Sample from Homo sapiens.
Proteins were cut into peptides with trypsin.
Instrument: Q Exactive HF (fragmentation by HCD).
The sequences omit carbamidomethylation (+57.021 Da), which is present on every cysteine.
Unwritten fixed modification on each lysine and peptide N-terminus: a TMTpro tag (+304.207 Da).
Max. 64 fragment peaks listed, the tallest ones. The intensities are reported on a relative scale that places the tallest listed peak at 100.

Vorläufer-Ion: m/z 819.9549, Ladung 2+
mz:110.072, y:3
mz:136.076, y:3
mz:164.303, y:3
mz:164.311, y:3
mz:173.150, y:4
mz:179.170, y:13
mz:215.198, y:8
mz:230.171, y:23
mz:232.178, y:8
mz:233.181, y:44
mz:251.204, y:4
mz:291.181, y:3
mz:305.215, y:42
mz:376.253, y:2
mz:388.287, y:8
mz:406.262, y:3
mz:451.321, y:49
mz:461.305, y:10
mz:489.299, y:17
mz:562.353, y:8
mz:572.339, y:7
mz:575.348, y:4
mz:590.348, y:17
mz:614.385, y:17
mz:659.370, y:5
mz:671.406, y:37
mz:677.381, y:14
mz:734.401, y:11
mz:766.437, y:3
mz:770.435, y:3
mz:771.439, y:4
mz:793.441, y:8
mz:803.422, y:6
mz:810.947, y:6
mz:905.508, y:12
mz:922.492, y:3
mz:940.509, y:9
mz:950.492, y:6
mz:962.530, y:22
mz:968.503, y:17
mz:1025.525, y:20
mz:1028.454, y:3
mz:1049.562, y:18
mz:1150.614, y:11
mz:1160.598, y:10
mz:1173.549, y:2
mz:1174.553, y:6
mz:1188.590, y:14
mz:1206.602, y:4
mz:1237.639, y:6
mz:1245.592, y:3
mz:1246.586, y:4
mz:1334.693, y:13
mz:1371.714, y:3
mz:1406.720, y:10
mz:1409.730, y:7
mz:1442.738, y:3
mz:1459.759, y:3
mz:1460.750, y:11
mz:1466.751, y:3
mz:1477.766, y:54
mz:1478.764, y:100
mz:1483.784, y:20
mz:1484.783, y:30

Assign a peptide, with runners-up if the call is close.
PSTSGSFGYK (prob. 0.99)

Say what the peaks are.
136.076 imm. Y; 305.215 intact tag; 451.321 y1; 461.305 a2; 489.299 b2; 562.353 a3; 572.339 b3-H2O; 590.348 b3; 614.385 y2; 659.370 b4-H2O; 671.406 y3; 677.381 b4; 734.401 b5; 803.422 b6-H2O; 810.947 precursor-H2O++; 905.508 y5; 940.509 a7; 950.492 b7-H2O; 962.530 y6; 968.503 b7; 1025.525 b8; 1049.562 y7; 1150.614 y8; 1160.598 a9; 1188.590 b9; 1237.639 y9

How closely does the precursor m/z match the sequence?
m/z (calc) = 819.9528; error = +2.6 ppm.

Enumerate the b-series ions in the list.
b2, b3, b4, b5, b7, b8 and b9.

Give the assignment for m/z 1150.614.
The peak at m/z 1150.614 is y8: the last 8 residues (TSGSFGYK), charge 1+.

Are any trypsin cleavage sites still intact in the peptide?
None.